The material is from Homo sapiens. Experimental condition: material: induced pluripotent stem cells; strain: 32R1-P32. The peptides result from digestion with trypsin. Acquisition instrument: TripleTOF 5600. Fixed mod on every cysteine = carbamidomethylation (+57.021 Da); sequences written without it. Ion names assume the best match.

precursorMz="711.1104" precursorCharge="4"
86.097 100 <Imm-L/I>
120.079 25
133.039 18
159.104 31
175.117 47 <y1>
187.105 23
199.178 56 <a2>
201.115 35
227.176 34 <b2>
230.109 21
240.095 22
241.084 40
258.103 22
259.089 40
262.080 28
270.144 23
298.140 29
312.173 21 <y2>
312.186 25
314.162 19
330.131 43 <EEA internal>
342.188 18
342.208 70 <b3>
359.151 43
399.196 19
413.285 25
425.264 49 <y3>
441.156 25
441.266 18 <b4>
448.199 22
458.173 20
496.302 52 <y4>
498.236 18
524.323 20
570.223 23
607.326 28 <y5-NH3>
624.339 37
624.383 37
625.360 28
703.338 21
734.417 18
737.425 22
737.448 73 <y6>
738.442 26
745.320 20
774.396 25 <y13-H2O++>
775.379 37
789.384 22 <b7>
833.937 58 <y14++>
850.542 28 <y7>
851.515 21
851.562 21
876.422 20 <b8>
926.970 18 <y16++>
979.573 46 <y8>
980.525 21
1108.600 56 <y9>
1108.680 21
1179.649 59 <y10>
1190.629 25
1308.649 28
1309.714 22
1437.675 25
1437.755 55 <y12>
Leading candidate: LLDVTCSSLSVTQEEAEELLQALHR (prob. 99%)
Mods: only the fixed ones; Calculated mass: 2840.4226 Da; Precursor error: -3.5 ppm; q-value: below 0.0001; Source protein: COMM domain-containing protein 9 (COMMD9, Q9P000); Protein positions: 42-66